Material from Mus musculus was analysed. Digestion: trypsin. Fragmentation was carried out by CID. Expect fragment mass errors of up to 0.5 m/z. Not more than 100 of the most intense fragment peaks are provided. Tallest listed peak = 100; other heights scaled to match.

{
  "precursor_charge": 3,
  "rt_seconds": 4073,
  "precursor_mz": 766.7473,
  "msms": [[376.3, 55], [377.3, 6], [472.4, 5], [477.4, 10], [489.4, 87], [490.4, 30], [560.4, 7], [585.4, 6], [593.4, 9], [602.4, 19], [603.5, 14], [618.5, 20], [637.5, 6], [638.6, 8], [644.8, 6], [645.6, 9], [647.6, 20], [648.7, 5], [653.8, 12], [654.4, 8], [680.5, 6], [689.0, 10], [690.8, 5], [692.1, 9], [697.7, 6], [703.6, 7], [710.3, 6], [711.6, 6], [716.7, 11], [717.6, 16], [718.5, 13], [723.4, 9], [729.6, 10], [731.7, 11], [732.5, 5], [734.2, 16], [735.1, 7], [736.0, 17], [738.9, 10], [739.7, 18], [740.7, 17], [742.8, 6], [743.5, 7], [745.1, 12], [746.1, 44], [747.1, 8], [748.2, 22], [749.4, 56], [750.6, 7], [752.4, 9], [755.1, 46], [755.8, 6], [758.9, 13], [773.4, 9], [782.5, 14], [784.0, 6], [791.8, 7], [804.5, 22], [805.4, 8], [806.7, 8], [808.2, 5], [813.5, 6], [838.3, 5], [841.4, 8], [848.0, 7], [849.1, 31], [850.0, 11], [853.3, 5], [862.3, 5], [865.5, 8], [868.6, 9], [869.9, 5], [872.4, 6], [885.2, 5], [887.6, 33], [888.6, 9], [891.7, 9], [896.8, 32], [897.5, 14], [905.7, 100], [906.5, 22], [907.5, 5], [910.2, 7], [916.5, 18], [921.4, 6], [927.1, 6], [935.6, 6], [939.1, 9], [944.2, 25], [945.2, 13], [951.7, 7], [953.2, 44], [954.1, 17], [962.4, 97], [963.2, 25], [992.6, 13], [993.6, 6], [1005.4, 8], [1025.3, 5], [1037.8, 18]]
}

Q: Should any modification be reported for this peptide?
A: Yes, the peptide bears a TMT 6/10/11-plex tag on K2 and a TMT 6/10/11-plex tag on K17.

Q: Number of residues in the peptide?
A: Length: 17 residues.

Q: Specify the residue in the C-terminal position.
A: K, that is, lysine.

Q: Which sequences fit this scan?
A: MK[TMT6plex]DSSVQEATSTSDILK[TMT6plex] [0.99]

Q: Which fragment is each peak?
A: 376.3 y1 | 489.4 y2 | 602.4 y3 | 717.6 y4 | 804.5 y5 | 992.6 y7 | 647.6 y10(2+) | 711.6 y11(2+) | 848.0 y14(2+) | 849.1 b14(2+) | 962.4 b16(2+) | 585.4 y3-17 | 887.6 y6-18 | 782.5 b13-18(2+) | 953.2 b16-18(2+) | 377.3 y1 iso1 | 490.4 y2 iso1 | 805.4 y5 iso1 | 888.6 y6-18 iso1 | 993.6 y7 iso1

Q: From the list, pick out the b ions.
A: b14 and b16.

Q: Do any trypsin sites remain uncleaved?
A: Count: 1. Location: after K2.

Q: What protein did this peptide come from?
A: Serine/arginine repetitive matrix protein 1 (Srrm1, Q52KI8), residues 230 to 246.

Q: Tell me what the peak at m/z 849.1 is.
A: That peak, m/z 849.1, is b14(2+): the first 14 residues (MKDSSVQEATSTSD), charge 2+.